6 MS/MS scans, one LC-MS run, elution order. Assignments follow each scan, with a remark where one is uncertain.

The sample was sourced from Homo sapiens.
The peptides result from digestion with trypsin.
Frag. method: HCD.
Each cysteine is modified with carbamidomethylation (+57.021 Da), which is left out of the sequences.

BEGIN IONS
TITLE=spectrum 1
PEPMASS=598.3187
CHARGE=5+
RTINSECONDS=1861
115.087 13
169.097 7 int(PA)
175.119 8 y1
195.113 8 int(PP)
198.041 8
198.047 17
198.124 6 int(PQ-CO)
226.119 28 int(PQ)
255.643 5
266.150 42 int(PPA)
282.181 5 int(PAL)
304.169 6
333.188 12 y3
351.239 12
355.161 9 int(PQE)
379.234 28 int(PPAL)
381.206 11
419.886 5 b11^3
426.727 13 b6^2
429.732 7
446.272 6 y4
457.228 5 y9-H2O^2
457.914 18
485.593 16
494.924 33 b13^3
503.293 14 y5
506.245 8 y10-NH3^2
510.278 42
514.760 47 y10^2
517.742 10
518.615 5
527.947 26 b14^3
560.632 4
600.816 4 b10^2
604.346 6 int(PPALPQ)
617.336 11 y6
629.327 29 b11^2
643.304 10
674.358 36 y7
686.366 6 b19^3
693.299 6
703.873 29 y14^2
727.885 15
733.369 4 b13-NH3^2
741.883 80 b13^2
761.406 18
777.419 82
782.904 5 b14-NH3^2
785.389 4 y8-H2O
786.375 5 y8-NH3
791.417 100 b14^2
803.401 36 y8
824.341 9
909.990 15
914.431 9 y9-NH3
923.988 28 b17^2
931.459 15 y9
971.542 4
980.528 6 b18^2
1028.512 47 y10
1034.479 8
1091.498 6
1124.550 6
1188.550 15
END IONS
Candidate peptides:
1) RQHHHRPPPGGPQVPPALPQEGNGLSAR (prob. 99%)
Explained intensity: 68%; Protein match: Capping protein, Arp2/3 and myosin-I linker protein 2 (CARMIL2, Q6F5E8)

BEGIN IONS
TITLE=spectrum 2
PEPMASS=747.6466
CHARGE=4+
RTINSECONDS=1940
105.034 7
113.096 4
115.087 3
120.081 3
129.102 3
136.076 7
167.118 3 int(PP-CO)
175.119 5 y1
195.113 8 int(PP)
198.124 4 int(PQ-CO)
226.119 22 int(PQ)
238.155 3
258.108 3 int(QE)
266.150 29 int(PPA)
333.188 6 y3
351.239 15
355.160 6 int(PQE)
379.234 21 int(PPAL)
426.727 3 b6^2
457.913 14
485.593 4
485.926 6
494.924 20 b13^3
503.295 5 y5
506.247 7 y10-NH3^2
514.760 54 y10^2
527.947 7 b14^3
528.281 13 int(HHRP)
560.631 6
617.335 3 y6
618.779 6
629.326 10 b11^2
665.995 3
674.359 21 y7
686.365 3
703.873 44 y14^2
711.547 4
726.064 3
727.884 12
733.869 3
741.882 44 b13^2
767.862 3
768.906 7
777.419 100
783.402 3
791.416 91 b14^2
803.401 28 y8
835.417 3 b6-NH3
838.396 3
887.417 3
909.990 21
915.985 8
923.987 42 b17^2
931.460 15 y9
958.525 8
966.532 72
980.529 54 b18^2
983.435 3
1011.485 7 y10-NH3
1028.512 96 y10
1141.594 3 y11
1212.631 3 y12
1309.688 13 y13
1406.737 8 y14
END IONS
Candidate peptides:
1) RQHHHRPPPGGPQVPPALPQEGNGLSAR (prob. 99%)
Explained intensity: 68%; Protein match: Capping protein, Arp2/3 and myosin-I linker protein 2 (CARMIL2, Q6F5E8)

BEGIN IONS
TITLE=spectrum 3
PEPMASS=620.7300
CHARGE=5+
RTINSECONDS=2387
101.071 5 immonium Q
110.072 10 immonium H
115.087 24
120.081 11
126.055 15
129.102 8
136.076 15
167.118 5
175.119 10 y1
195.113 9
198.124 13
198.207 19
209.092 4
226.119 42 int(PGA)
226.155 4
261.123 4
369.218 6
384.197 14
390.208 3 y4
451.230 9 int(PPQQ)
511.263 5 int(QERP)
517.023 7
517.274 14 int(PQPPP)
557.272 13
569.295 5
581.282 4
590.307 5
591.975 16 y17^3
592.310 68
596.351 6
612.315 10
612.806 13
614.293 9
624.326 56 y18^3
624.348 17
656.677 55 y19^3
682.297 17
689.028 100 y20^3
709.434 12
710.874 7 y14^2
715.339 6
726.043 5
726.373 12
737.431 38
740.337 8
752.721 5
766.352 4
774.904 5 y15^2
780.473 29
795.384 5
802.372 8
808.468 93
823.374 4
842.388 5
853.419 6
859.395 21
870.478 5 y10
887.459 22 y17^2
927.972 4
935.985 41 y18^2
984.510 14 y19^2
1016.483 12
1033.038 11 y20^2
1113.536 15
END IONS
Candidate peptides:
1) (ac)-RGAEGILAPQPPPPQQHQERPGAAAIGSAR (prob. 90%)
Explained intensity: 41%; Protein match: Ataxin-2-like protein (ATXN2L, Q8WWM7)

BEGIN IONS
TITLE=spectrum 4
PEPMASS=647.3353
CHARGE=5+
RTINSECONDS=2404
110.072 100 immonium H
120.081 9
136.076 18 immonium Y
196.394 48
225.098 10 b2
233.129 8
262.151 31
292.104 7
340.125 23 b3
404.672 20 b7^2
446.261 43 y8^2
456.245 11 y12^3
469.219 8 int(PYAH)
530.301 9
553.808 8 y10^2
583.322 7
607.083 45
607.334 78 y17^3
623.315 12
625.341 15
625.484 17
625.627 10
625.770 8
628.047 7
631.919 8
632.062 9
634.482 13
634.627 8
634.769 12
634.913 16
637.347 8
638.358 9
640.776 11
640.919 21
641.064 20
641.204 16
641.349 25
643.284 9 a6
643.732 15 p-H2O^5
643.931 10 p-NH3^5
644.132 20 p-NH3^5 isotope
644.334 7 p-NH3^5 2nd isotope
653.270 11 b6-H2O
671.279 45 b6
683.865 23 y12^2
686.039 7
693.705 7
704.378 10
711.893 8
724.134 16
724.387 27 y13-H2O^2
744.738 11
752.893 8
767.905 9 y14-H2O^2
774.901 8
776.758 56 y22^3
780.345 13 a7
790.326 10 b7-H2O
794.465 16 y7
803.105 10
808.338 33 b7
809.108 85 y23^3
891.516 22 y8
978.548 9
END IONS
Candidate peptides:
1) HSDPYAHPPGTPRPGISVPYSQPPATPRPR (prob. 90%)
Explained intensity: 59%; Protein match: Histone-lysine N-methyltransferase 2C (KMT2C, Q8NEZ4)

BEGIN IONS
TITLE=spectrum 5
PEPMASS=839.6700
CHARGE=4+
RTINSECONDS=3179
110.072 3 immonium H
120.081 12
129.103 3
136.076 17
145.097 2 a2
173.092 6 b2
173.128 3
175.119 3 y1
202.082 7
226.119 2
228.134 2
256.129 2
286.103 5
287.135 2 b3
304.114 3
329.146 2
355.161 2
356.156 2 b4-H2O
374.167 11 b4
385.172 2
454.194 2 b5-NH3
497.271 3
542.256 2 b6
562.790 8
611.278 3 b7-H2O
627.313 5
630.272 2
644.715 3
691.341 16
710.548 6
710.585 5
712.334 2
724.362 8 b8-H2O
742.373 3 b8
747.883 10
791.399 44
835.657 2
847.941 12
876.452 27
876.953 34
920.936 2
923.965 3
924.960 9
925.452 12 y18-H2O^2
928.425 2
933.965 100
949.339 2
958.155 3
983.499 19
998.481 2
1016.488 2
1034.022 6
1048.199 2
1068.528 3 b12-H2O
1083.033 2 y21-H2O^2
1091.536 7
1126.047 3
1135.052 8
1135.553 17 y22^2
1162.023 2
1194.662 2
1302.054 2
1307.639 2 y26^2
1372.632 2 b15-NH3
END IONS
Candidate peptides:
1) ATNSPASITGSVSDTVNGISIQEM(ox)PAAGRGHSAR (prob. 60%)
2) another sequence or form (prob. 40%)

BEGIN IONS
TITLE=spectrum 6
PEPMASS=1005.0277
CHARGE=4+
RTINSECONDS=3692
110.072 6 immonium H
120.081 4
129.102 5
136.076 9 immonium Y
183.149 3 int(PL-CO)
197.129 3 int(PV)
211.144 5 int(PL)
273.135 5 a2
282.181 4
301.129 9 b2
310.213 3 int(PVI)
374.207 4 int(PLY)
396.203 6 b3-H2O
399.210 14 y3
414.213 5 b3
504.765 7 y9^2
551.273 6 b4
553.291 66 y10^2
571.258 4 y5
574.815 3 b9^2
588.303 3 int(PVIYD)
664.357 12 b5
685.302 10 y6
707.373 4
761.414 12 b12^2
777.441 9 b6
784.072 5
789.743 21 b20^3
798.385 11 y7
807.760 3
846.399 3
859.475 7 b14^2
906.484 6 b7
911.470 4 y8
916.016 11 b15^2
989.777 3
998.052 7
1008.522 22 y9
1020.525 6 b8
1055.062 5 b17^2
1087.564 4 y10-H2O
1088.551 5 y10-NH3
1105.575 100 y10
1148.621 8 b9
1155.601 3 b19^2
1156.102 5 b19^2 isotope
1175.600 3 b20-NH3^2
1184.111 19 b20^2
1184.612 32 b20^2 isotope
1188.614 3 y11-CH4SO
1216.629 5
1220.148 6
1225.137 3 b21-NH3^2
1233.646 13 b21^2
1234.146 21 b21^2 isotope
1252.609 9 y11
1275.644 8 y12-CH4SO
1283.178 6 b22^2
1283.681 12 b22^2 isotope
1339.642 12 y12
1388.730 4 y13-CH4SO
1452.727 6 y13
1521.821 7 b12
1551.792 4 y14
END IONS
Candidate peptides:
1) HYLHIIENKPLYPVIYDSNGVVLSM(ox)PPIINGDHSR (prob. 99%)
Explained intensity: 92%; Protein match: Phenylalanine--tRNA ligase beta subunit (FARSB, Q9NSD9)